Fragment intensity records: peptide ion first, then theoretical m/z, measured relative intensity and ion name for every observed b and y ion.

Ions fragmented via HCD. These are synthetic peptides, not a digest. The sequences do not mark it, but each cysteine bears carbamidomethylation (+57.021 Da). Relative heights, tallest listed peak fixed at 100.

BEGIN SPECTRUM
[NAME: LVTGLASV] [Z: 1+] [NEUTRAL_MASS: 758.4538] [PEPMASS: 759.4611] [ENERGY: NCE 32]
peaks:
118.086=4 [y1]
205.118=33 [y2]
213.160=57 [b2]
276.155=27 [y3]
314.207=18 [b3]
371.229=100 [b4]
389.239=6 [y4]
446.261=4 [y5]
484.313=45 [b5]
547.309=20 [y6]
555.350=24 [b6]
642.382=8 [b7]
END SPECTRUM

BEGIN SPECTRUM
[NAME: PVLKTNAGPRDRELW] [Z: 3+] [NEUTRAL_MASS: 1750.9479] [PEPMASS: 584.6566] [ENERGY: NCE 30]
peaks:
197.128=25 [b2]
205.097=3 [y1]
310.213=5 [b3]
550.286=3 [y9++]
603.325=2 [y4]
607.307=3 [y10++]
657.831=24 [y11++]
721.879=39 [y12++]
778.421=100 [y13++]
827.955=20 [y14++]
END SPECTRUM

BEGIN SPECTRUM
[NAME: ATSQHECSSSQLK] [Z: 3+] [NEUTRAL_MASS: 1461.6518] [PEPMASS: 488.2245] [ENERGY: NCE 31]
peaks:
147.113=28 [y1]
173.092=31 [b2]
260.197=18 [y2]
388.255=5 [y3]
475.287=13 [y4]
538.245=91 [y9++]
562.320=21 [y5]
602.275=6 [y10++]
645.791=100 [y11++]
649.352=25 [y6]
696.315=49 [y12++]
809.382=29 [y7]
938.425=36 [y8]
1075.484=25 [y9]
END SPECTRUM

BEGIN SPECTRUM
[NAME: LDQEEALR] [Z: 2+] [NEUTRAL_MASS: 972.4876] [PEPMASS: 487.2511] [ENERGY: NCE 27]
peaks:
175.119=22 [y1]
229.118=47 [b2]
244.645=1 [y4++]
288.203=18 [y2]
357.177=14 [b3]
359.240=30 [y3]
373.196=25 [y6++]
430.709=6 [y7++]
486.219=6 [b4]
488.283=56 [y4]
615.262=2 [b5]
617.325=81 [y5]
686.299=1 [b6]
745.384=95 [y6]
860.411=100 [y7]
END SPECTRUM

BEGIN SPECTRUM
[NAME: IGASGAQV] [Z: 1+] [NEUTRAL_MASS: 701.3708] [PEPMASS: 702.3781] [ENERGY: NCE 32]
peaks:
171.113=30 [b2]
242.150=41 [b3]
246.145=100 [y2]
317.182=19 [y3]
329.182=31 [b4]
374.203=18 [y4]
386.203=46 [b5]
457.241=94 [b6]
461.235=34 [y5]
532.273=15 [y6]
585.299=71 [b7]
589.294=12 [y7]
END SPECTRUM

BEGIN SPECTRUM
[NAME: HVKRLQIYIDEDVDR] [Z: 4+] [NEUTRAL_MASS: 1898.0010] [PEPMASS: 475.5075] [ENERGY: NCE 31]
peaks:
175.119=43 [y1]
195.111=4 [y3++]
237.135=19 [b2]
252.624=2 [y4++]
290.146=58 [y2]
346.878=4 [b8+++]
381.740=11 [b6++]
389.214=60 [y3]
422.915=3 [b10+++]
438.282=26 [b7++]
504.241=61 [y4]
519.814=100 [b8++]
521.331=4 [b4]
576.356=29 [b9++]
633.284=20 [y5]
633.870=55 [b10++]
698.391=8 [b11++]
748.311=17 [y6]
755.904=8 [b12++]
762.473=3 [b6]
875.557=3 [b7]
1038.621=3 [b8]
END SPECTRUM

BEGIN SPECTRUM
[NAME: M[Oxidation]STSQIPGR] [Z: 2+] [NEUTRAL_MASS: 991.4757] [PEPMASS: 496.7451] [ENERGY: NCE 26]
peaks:
175.119=6 [y1]
232.140=4 [y2]
235.075=31 [b2]
329.193=100 [y3]
336.122=5 [b3]
379.711=2 [y7++]
423.154=2 [b4]
442.277=23 [y4]
551.213=7 [b5]
570.336=16 [y5]
657.368=42 [y6]
664.297=12 [b6]
758.416=36 [y7]
845.448=14 [y8]
END SPECTRUM

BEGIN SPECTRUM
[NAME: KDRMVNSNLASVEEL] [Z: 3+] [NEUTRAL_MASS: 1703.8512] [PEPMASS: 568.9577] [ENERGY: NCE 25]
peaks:
132.102=39 [y1]
261.145=5 [y2]
390.187=2 [y3]
489.255=1 [y4]
529.774=2 [b9++]
565.293=10 [b10++]
608.809=14 [b11++]
658.343=19 [b12++]
722.864=47 [b13++]
731.372=2 [y13++]
787.386=100 [b14++]
788.885=1 [y14++]
END SPECTRUM

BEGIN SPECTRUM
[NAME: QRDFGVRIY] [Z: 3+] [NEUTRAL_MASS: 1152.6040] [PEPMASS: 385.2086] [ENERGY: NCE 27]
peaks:
182.081=31 [y1]
200.601=7 [b3++]
274.135=2 [b4++]
275.671=4 [y4++]
285.167=4 [b2]
295.165=7 [y2]
302.646=5 [b5++]
304.182=2 [y5++]
377.716=1 [y6++]
400.194=43 [b3]
430.230=48 [b7++]
451.266=100 [y3]
486.772=8 [b8++]
513.280=22 [y8++]
547.262=7 [b4]
550.335=54 [y4]
604.284=22 [b5]
607.356=76 [y5]
703.352=2 [b6]
754.425=7 [y6]
869.452=3 [y7]
END SPECTRUM

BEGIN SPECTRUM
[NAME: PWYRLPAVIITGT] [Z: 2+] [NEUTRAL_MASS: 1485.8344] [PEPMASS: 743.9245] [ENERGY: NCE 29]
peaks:
120.066=8 [y1]
177.087=4 [y2]
278.135=19 [y3]
284.139=6 [b2]
391.219=9 [y4]
442.742=10 [b7++]
492.277=89 [b8++]
548.819=91 [b9++]
605.361=15 [b10++]
655.885=15 [b11++]
716.388=11 [b5]
884.478=17 [b7]
983.546=100 [b8]
1096.630=100 [b9]
1203.710=11 [y11]
1209.714=51 [b10]
1310.762=5 [b11]
END SPECTRUM

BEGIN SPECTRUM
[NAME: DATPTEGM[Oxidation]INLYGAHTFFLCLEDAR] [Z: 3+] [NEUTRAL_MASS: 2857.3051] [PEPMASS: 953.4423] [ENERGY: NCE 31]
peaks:
175.119=19 [y1]
181.095=16 [y3++]
187.071=68 [b2]
246.156=100 [y2]
288.119=19 [b3]
361.183=10 [y3]
704.838=15 [y11++]
763.340=51 [y6]
768.867=13 [y13++]
850.398=49 [y14++]
876.424=44 [y7]
906.941=16 [y15++]
963.962=53 [y16++]
1020.504=32 [y17++]
1023.493=53 [y8]
1122.532=81 [y19++]
1170.561=75 [y9]
1187.054=41 [y20++]
1237.578=33 [y21++]
1271.609=73 [y10]
1286.104=70 [y22++]
1408.668=45 [y11]
1536.726=43 [y13]
1699.790=28 [y14]
END SPECTRUM

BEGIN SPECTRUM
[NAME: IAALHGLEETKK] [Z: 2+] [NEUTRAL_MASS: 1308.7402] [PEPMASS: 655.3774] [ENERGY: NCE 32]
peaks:
147.113=40 [y1]
185.128=59 [b2]
256.166=100 [b3]
275.208=20 [y2]
369.250=9 [b4]
376.255=20 [y3]
471.256=81 [y8++]
505.298=10 [y4]
506.309=32 [b5]
518.277=6 [b10++]
527.798=27 [y9++]
563.330=63 [b6]
582.325=2 [b11++]
598.835=52 [y11++]
634.341=12 [y5]
676.414=10 [b7]
747.425=10 [y6]
804.446=96 [y7]
805.457=42 [b8]
934.499=19 [b9]
941.505=90 [y8]
1035.547=15 [b10]
1054.589=15 [y9]
1125.626=18 [y10]
1163.642=11 [b11]
1196.663=5 [y11]
END SPECTRUM

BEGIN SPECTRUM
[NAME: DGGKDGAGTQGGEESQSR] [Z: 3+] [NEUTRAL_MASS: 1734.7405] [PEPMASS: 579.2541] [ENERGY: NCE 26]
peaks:
173.056=5 [b2]
175.119=3 [y1]
262.151=12 [y2]
358.172=3 [b4]
368.167=4 [y6++]
380.167=13 [b9++]
390.210=9 [y3]
396.678=4 [y7++]
425.188=11 [y8++]
444.196=10 [b10++]
472.707=14 [b11++]
473.199=10 [b5]
477.242=38 [y4]
489.218=16 [y9++]
501.218=4 [b12++]
530.221=4 [b6]
539.742=2 [y10++]
565.739=6 [b13++]
568.252=11 [y11++]
601.258=13 [b7]
606.284=46 [y5]
630.260=4 [b14++]
658.279=20 [b8]
735.327=17 [y6]
759.327=20 [b9]
782.353=4 [y16++]
792.348=34 [y7]
849.370=100 [y8]
887.385=12 [b10]
944.407=5 [b11]
977.428=7 [y9]
1001.428=3 [b12]
1130.471=2 [b13]
END SPECTRUM